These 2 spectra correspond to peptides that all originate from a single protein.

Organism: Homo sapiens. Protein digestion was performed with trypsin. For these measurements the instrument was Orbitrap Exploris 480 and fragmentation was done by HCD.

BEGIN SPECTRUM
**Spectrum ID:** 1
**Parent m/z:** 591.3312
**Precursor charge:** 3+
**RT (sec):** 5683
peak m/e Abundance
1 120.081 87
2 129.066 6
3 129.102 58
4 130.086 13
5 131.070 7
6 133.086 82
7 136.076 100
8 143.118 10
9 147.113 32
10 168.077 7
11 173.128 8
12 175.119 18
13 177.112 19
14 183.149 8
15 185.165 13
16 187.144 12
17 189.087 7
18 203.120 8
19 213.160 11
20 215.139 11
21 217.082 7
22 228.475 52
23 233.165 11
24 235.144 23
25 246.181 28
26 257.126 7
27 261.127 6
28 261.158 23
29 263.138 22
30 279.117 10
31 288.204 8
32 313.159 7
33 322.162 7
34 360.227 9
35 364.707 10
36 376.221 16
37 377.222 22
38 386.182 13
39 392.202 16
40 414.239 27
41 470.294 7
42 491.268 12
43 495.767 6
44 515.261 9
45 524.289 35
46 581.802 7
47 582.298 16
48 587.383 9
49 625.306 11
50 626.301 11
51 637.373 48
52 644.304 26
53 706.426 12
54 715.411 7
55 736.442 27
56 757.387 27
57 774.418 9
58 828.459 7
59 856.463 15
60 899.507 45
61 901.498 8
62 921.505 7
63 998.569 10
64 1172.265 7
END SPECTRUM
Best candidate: QGAFKELVYVLFMVK
Estimated confidence: firm
Could also be: nothing close
Assigned peaks: y1+ +K (147.113), y2+ +V (246.181), y3+ +M (377.222), y4+ +F (524.289), y5+ +L (637.373), y6+ +V (736.442), y7+ +Y (899.507), y8+ +V (998.569), b3+ +QGA (257.126), b7+ (774.418), y1-H2O+ (129.102), y1-NH3+ (130.086), b2-H2O+ (168.077), b4-H2O+ (386.182), b5-NH3+ (515.261), b6-NH3+ (644.304), b6-H2O++ (322.162), b7-NH3+ (757.387), b8-NH3+ (856.463), int GA (129.066), int LV-CO (185.165), int LV (213.160), int LF-CO (233.165), int VY-CO (235.144), int LF (261.158), int VY (263.138), int FM (279.117), int VLF (360.227), int LVY (376.221), int LFM (392.202), int KELV (470.294), int VLFM (491.268), imm(F) (120.081), imm(Y) (136.076)

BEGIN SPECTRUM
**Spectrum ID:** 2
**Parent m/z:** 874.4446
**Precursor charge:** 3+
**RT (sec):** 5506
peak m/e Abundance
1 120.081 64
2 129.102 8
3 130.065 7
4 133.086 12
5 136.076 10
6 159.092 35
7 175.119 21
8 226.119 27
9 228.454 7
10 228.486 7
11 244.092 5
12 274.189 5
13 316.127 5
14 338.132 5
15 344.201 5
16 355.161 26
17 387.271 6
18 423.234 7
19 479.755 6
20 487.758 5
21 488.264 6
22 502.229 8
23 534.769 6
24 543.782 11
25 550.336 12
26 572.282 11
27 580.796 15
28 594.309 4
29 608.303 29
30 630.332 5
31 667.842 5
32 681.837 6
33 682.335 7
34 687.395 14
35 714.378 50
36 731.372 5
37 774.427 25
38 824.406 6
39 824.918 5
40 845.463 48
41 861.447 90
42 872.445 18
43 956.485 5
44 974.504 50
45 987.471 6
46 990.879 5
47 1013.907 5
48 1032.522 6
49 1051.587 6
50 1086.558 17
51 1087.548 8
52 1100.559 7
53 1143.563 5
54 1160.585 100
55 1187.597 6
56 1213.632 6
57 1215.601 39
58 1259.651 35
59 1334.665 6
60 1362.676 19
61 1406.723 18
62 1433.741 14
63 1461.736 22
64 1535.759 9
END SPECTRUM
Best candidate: LRELSDFPQEFVWEASHYLVR
Estimated confidence: firm
Could also be: nothing close
Assigned peaks: y1+ +R (175.119), y2+ +V (274.189), y3+ +L (387.271), y4+ +Y (550.336), y5+ +H (687.395), y5++ (344.201), y6+ +S (774.427), y7+ +A (845.463), y7++ (423.234), y8+ +E (974.504), y8++ (487.758), y9+ +W (1160.585), y9++ (580.796), y10+ +V (1259.651), y10++ (630.332), y11+ +F (1406.723), y12+ +E (1535.759), b6+ (714.378), b7+ +F (861.447), b8++ +P (479.755), b9+ +Q (1086.558), b9++ (543.782), b10+ +E (1215.601), b10++ (608.303), b11+ +F (1362.676), b11++ (681.837), b12+ +V (1461.736), b12++ (731.372), b13++ +W (824.406), y8-H2O+ (956.485), y9-NH3+ (1143.563), y9-NH3++ (572.282), a11+ (1334.665), a12+ (1433.741), int PQ (226.119), int WE (316.127), int PQE (355.161), int FPQE (502.229), imm(F) (120.081), imm(Y) (136.076), imm(W) (159.092), b11++ iso1 (682.335)

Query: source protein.
DNA-directed RNA polymerase, mitochondrial (POLRMT, O00411).

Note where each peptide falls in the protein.
QGAFKELVYVLFMVK (274-288), LRELSDFPQEFVWEASHYLVR (1014-1034).

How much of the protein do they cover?
The coverage comes to 36 of 1230 residues, or 3%.